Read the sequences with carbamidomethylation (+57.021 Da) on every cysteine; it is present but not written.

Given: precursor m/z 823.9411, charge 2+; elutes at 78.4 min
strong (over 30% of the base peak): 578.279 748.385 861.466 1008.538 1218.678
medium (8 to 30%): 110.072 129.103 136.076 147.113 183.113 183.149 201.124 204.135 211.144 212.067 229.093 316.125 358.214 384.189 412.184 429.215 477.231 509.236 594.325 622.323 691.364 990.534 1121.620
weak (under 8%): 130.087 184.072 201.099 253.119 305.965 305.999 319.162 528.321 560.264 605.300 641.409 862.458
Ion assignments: 129.103 = y1-H2O, 130.087 = y1-NH3, 147.113 = y1, 183.113 = b2-H2O, 183.149 = int(PI-CO), 201.099 = int(NN-CO), 201.124 = b2, 204.135 = y2, 211.144 = int(PI), 229.093 = int(NN), 316.125 = int(SNN), 319.162 = y3, 358.214 = int(PIF), 412.184 = b4-NH3, 429.215 = b4, 477.231 = y5, 509.236 = b5-NH3, 528.321 = int(PIFIG), 560.264 = y6-H2O, 578.279 = y6, 622.323 = b6-NH3, 691.364 = y7, 748.385 = y8, 861.466 = y9, 990.534 = y10-H2O, 1008.538 = y10, 1121.620 = y11, 1218.678 = y12
Rank 1: LSNNPIFIGITGTN(deam)GK (99%)
Elemental formula: C73H119N19O24
Calculated mass: 1645.8675 Da
Precursor mass error: +0.1 ppm
Cleavages seen: 12 of 15
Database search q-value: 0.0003
Taxon: Clostridioides difficile

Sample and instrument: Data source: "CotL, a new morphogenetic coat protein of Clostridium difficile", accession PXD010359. Biological source: Clostridioides difficile 630. The sample: strain: 630; material: spores; extract: total spore proteins, urea 8 M. The enzyme used for digestion was trypsin. The instrument in this experiment was Q Exactive HF; ions were fragmented by HCD.